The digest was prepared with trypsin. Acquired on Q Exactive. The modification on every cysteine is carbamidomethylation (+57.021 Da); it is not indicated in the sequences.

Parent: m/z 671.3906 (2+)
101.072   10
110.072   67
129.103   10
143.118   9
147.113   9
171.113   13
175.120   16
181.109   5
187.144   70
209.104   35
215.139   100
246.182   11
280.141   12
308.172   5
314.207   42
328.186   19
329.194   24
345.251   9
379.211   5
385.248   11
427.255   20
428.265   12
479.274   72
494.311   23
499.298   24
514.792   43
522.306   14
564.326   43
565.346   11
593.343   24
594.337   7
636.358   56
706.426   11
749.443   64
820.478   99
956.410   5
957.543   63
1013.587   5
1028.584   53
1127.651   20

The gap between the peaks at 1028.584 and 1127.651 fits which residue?
Spacing 99.067 -> valine (V), residue mass 99.068.

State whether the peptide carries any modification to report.
No, none.

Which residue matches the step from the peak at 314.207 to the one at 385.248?
The gap comes to 71.041. The residue that fits is alanine (A), residue mass 71.037.

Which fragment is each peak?
y1 = 175.120; y3 = 329.194; y4 = 428.265; y5 = 499.298; y6 = 636.358; y7 = 749.443; y8 = 820.478; y9 = 957.543; y9^2 = 479.274; y10 = 1028.584; y10^2 = 514.792; y11 = 1127.651; y11^2 = 564.326; b2 = 215.139; b3 = 314.207; b4 = 385.248; b5 = 522.306; b6 = 593.343; b7 = 706.426; b10 = 1013.587; a2 = 187.144; a5 = 494.311; a6 = 565.346; internal-VA-28 = 143.118; internal-VA = 171.113; internal-AH-28 = 181.109; internal-AH = 209.104; internal-AHA = 280.141; internal-VAH = 308.172; internal-VAHA = 379.211; imm(H) = 110.072

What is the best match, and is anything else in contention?
1) TLVAHALHAVGPR, firm

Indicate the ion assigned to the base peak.
The peak at m/z 215.139 is assigned to b2, which represents the first 2 residues (TL), charge 1+.